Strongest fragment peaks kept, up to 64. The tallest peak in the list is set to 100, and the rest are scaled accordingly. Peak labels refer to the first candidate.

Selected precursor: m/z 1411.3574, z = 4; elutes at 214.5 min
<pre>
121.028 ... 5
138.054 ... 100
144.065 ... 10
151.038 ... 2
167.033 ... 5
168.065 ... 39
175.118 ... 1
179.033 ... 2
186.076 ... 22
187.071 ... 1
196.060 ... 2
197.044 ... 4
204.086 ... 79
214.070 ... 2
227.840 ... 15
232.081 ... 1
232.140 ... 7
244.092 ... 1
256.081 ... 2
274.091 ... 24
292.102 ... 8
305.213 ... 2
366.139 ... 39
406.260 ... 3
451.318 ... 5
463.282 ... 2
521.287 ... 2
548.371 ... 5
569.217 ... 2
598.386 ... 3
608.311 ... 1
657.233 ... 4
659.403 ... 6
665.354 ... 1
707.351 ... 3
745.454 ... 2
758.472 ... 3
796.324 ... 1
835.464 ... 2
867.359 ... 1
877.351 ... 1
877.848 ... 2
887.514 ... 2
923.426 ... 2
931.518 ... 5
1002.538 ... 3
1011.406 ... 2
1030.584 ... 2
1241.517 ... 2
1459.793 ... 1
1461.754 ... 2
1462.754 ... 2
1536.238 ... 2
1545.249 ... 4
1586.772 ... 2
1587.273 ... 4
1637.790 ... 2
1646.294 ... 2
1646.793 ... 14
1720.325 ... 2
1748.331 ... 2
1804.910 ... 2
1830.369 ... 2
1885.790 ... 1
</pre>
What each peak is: no assignments
Match: unassigned
Measured neutral mass: 5641.400 Da

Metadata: Sample: Homo sapiens. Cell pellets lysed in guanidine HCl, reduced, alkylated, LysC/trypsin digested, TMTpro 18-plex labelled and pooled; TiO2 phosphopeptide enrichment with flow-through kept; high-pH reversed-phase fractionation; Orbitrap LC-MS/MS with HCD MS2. Sample details: method: TMTpro 18-plex, Orbitrap HCD MS2. Enzyme used for proteolysis: trypsin. Spectra were acquired by HCD fragmentation.